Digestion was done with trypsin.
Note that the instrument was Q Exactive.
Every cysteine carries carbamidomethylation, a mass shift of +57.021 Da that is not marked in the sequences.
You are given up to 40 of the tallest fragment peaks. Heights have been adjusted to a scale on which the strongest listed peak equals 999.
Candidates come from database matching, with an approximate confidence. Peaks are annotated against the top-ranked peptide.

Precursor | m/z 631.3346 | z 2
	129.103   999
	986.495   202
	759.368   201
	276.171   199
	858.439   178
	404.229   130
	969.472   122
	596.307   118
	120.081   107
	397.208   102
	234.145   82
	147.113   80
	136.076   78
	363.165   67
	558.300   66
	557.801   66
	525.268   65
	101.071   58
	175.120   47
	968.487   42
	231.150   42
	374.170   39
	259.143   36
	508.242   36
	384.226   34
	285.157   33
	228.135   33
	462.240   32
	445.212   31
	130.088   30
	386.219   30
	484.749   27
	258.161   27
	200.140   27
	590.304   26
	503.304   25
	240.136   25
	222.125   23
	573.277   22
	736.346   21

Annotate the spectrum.
y1 +K at 147.113; y2 +S at 234.145; y3 +Y at 397.208; y4 +Q at 525.268; y5 +A at 596.307; y6 +Y at 759.368; y7 +V at 858.439; y8 +Q at 986.495; y9++ +K at 557.801; b2 +FK at 276.171; b3 +Q at 404.229; y1-H2O at 129.103; y1-NH3 at 130.088; y4-NH3 at 508.242; y8-H2O at 968.487; y8-NH3 at 969.472; y8-H2O++ at 484.749; b2-H2O at 258.161; b2-NH3 at 259.143; b3-H2O at 386.219; internal QV-CO at 200.140; internal QV at 228.135; internal YAQ at 363.165; imm(Q) at 101.071; imm(F) at 120.081; imm(Y) at 136.076; y9++ 13C at 558.300

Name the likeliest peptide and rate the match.
FKQVYAQYSK - high